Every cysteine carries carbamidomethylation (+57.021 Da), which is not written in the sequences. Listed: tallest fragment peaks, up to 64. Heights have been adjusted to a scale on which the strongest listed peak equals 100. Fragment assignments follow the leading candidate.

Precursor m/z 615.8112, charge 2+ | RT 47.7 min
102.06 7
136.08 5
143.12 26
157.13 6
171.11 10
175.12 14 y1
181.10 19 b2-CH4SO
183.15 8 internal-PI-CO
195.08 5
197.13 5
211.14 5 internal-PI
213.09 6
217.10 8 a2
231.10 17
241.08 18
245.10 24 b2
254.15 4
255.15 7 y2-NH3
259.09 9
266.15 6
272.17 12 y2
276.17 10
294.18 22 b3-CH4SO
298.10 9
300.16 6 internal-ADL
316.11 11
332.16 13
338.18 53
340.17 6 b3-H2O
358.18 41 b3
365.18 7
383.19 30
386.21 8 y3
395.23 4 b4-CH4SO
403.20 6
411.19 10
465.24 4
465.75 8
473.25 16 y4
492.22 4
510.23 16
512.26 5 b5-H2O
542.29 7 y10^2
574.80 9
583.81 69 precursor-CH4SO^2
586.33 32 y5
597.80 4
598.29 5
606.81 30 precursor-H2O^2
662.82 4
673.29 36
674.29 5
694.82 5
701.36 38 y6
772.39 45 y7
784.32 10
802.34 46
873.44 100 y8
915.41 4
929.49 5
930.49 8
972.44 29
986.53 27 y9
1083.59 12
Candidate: M(ox)PITADLSNPR
Estimated confidence: 99%
Modified residues: oxidation on M1 | Molecular formula: C51H87N15O18S | Monoisotopic mass: 1229.6074 Da | Share of listed intensity explained: 53% | Cleavages seen: 10 of 10 | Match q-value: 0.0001 | Protein's organism: Marchantia polymorpha | Precursor neutral mass: 1229.608 Da | Residues whose order the peaks leave open: none
Probably co-isolated: EEGIEYGDYR, 2+, precursor 615.77. Ions: 259.09 (b2), 316.11 (b3), 338.18 (y2), 510.23 (y4), 673.29 (y5), 802.34 (y6), 972.44 (y8)

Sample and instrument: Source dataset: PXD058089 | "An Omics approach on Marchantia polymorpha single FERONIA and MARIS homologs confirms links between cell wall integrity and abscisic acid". The sample was obtained from Marchantia polymorpha. Experimental condition: run type: fraction series; material: thallus with rhizoids; pooled conditions: Tak-1, Tak-2, Mpfer-1, Mpmri-1; extract: strong cation exchange fractionation; fraction: SCX fraction 5. Proteins were digested with trypsin. Run on Q Exactive Plus, fragmented with HCD.